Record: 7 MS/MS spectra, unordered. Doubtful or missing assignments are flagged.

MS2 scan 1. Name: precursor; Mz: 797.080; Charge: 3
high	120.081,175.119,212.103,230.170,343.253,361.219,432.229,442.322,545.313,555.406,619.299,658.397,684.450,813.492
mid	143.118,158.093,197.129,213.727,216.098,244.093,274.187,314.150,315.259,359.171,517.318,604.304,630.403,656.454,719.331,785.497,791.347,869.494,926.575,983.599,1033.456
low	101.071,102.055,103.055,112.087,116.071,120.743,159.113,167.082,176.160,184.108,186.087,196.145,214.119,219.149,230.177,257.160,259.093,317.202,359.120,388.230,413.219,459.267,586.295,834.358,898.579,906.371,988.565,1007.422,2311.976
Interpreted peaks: immonium E 102.055, immonium R-NH3 112.087, y1-NH3 158.093, y1 175.119, cleaved tag 230.170, y2-NH3 257.160, y2 274.187, a1 315.259, b1 343.253, y3 388.230, b2 442.322, y4 459.267, b3 555.406, y5 619.299, a4 656.454, b4 684.450, a5 785.497, y7 791.347, b5 813.492, a6 898.579, y8 906.371, b6 926.575, b7 983.599, y9 1007.422
Sequence: [TMT6plex]-LVLEELGLTNATDGDC[Carbamidomethyl]ANVR
Conf.: firm
Modified residues: a TMT 6/10/11-plex tag on the N-terminus and carbamidomethylation on C16; Backbone bonds with an ion: 15 of 19; Measured neutral mass: 2388.218 Da; Residues whose order the peaks leave open: L8-A11, G14-D15

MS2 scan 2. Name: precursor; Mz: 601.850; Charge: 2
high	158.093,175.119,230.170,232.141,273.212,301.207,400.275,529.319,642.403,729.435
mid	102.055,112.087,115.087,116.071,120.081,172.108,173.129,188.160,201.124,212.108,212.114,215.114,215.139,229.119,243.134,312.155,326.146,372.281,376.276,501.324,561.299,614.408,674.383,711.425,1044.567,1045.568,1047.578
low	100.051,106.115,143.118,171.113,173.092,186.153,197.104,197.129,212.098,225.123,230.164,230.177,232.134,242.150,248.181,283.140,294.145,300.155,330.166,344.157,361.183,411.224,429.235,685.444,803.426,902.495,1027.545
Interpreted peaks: immonium E 102.055, immonium R-NH3 112.087, y1-NH3 158.093, int IS-CO 173.129, y1 175.119, int IS 201.124, y2-NH3 215.114, int EI-CO 215.139, int EI-H2O 225.123, int VE 229.119, cleaved tag 230.170, y2 232.141, int EI 243.134, a1 273.212, int IEG 300.155, b1 301.207, int EIS-H2O 312.155, int EIS 330.166, y3-NH3 344.157, y3 361.183, a2 372.281, b2 400.275, int VEIS 429.235, a3 501.324, b3 529.319, y5 561.299, a4 614.408, b4 642.403, y6 674.383, b5-H2O 711.425, b5 729.435, y7 803.426, y8 902.495
Sequence: [TMT6plex]-AVEISIEGR
Conf.: firm
Modified residues: a TMT 6/10/11-plex tag on the N-terminus; Backbone bonds with an ion: 8 of 8; Measured neutral mass: 1201.685 Da; Residues whose order the peaks leave open: none

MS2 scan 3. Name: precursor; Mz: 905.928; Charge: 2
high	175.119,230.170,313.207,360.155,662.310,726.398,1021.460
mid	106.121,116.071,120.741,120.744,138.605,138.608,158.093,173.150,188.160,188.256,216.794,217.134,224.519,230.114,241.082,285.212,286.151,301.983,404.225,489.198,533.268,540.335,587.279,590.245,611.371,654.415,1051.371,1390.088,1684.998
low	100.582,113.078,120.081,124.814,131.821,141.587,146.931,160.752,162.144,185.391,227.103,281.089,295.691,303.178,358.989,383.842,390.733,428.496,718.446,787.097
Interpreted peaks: immonium F 120.081, y1-NH3 158.093, y1 175.119, cleaved tag 230.170, y2-NH3 286.151, y2 303.178, int DPF 360.155, y3 404.225, int PFDE 489.198, y4 533.268, b3-CH4SO 540.335, b4-CH4SO 611.371, y5 662.310, b5-CH4SO 726.398, y8 1021.460
Sequence: [TMT6plex]-M[Oxidation]LNADPFDEETQR
Conf.: firm
Modified residues: a TMT 6/10/11-plex tag on the N-terminus and oxidation on M1; Backbone bonds with an ion: 6 of 12; From protein: AT13091p (rngo, Q9VXF9); Measured neutral mass: 1809.841 Da; Residues whose order the peaks leave open: M1-D5, P6-D8

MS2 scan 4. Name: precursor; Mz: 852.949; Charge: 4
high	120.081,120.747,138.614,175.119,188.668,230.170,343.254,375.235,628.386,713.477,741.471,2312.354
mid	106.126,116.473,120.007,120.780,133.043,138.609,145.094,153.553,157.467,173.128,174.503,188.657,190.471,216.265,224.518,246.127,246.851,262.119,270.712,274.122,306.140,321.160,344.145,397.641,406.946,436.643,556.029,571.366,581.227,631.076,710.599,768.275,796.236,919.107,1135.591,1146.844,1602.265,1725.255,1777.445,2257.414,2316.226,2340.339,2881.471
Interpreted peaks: immonium F 120.081, immonium C(cam) 133.043, y1 175.119, cleaved tag 230.170, b1 343.254, int VED 344.145, y3 375.235, b3 571.366, b4 628.386, a5 713.477, b5 741.471, y11 1135.591
Sequence: [TMT6plex]-LVEGIFNAGDTC[Carbamidomethyl]LIVEDVVTSGSSILDTVR
Conf.: tentative
Measured neutral mass: 3407.767 Da

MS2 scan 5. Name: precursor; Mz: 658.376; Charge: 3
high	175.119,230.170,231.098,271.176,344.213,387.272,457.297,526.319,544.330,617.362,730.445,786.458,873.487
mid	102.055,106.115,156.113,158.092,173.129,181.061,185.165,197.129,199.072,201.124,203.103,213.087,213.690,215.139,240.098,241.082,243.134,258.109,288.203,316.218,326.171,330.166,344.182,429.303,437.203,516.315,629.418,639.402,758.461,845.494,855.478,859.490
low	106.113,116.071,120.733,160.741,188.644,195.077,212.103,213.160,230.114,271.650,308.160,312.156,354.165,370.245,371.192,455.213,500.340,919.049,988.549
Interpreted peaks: immonium E 102.055, y1-NH3 158.092, int IS-CO 173.129, y1 175.119, int VL-CO 185.165, int IT-H2O 197.129, int IS 201.124, int TE-CO 203.103, int TE-H2O 213.087, int VL 213.160, int IT 215.139, int QE-CO 230.114, cleaved tag 230.170, int TE 231.098, int QE-H2O 240.098, int LE 243.134, int QE 258.109, y2-NH3 271.176, y2 288.203, int SLE-H2O 312.156, a1 316.218, int EIT-H2O 326.171, int SLE 330.166, int EIT 344.182, b1 344.213, y3-NH3 370.245, int IQE 371.192, y3 387.272, a2 429.303, b2 457.297, y4 516.315, b3-H2O 526.319, b3 544.330, y5 617.362, b4-H2O 639.402, y6 730.445, a5 758.461, b5 786.458, a6 845.494, b6-H2O 855.478, y7 859.490, b6 873.487
Sequence: [TMT6plex]-NISLESIQEITEVLR
Conf.: firm
Modified residues: a TMT 6/10/11-plex tag on the N-terminus; Backbone bonds with an ion: 12 of 14; From protein: protein O-GlcNAcase (Oga, Q9VDC9); Measured neutral mass: 1972.106 Da; Residues whose order the peaks leave open: L4-E5, I7-Q8

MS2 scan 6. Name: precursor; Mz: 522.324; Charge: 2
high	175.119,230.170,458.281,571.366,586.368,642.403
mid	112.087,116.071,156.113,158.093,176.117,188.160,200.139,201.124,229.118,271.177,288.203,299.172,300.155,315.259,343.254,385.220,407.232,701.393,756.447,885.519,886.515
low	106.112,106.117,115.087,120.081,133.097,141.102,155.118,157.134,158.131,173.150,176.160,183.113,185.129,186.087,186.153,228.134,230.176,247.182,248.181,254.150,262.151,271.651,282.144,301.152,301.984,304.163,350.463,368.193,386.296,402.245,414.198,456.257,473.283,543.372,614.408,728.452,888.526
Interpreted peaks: immonium R-NH3 112.087, int LA-CO 157.134, y1-NH3 158.093, y1 175.119, int LA 185.129, int AN 186.087, int NI-CO 200.139, int DL-CO 201.124, int NI 228.134, int DL 229.118, cleaved tag 230.170, y2-NH3 271.177, y2 288.203, int LAN 299.172, int DLA 300.155, a1 315.259, b1 343.254, y3-NH3 385.220, y3 402.245, int DLAN 414.198, y4-NH3 456.257, b2 458.281, y4 473.283, a3 543.372, b3 571.366, y5 586.368, a4 614.408, b4 642.403, y6 701.393, a5 728.452, b5 756.447
Sequence: [TMT6plex]-LDLANIR
Conf.: firm
Modified residues: a TMT 6/10/11-plex tag on the N-terminus; Backbone bonds with an ion: 6 of 6; Measured neutral mass: 1042.633 Da; Residues whose order the peaks leave open: none

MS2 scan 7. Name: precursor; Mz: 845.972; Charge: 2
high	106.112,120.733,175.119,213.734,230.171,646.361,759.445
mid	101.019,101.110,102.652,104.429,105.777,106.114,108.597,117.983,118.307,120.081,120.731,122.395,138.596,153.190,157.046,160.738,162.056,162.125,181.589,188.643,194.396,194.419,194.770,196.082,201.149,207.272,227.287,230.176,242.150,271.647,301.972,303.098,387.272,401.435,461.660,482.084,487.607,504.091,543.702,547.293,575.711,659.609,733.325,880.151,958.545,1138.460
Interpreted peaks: y1 175.119, cleaved tag 230.171, y3 387.272, b3 547.293, b4 646.361, b5 759.445, b7 958.545
Sequence: [TMT6plex]-STEVLQAMQSLVR
Conf.: firm
Modified residues: a TMT 6/10/11-plex tag on the N-terminus; Backbone bonds with an ion: 6 of 12; From protein: GH14561p (Vps24, Q9VN02); Measured neutral mass: 1689.929 Da; Residues whose order the peaks leave open: S1-E3, Q6-A7, M8-S10, L11-V12

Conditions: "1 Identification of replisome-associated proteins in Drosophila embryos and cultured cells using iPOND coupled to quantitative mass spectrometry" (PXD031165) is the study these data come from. The sample comes from Drosophila melanogaster. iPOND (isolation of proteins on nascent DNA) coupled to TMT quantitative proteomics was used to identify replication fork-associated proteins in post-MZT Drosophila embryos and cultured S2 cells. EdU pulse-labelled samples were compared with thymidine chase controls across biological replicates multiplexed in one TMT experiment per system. Recorded for this sample: material: whole embryos; time: 3-5 h after egg laying (post-MZT); extract: iPOND streptavidin pull-down of EdU-labelled nascent chromatin; multiplexed conditions: EdU pulse and thymidine chase replicates. The enzyme used for digestion was trypsin. Which fragmentation method? HCD.